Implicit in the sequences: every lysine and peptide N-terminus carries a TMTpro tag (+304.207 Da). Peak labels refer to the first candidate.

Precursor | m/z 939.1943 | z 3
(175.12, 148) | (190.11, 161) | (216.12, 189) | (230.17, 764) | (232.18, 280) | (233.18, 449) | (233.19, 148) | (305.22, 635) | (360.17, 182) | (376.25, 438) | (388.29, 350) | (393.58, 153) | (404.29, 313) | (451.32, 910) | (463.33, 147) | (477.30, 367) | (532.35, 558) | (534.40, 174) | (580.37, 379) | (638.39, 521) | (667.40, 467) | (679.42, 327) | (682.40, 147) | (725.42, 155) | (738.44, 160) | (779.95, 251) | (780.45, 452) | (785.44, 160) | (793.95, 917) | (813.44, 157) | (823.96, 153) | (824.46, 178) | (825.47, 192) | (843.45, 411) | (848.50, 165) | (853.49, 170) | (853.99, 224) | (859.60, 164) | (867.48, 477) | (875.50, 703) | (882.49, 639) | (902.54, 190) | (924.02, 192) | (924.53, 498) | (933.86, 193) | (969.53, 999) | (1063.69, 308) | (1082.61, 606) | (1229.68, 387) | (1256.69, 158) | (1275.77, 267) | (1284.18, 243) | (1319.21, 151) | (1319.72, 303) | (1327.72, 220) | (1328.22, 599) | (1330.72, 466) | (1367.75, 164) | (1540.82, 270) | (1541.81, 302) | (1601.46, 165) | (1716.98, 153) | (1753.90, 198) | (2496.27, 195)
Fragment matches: 305.22 [intact tag] | 376.25 [b1] | 451.32 [y1] | 477.30 [b2] | 532.35 [b5^2] | 580.37 [y2] | 638.39 [b7^2] | 667.40 [y3] | 725.42 [b9^2] | 738.44 [y4] | 793.95 [b10^2] | 825.47 [y5] | 867.48 [b11^2] | 882.49 [y6] | 924.02 [b12^2] | 969.53 [y7] | 1063.69 [b5] | 1082.61 [y8] | 1229.68 [y9] | 1275.77 [b7] | 1540.82 [y12]
Top hit: ATGPKPDSSHFISGSASEK 0.99
Mods: only the fixed ones; Chemical formula: C105[13C]21H202N26[15N]6O39; Monoisotopic mass: 2814.5334 Da; Precursor mass error: +9.8 ppm; Intensity explained: 47%; Source protein: LIM domain only 7 (Lmo7, A0AAQ4VMW3); Species: Mus musculus; Precursor neutral mass: 2814.561 Da; Stretches of unproven order: G3-K5, P6-D7

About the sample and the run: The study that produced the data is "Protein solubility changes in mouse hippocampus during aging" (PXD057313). The sample material stems from Mus musculus. Sample conditions: run type: fraction series; material: hippocampus; fraction: 6. Proteins were cut into peptides with trypsin. Recorded with HCD fragmentation (instrument: Orbitrap Exploris 480).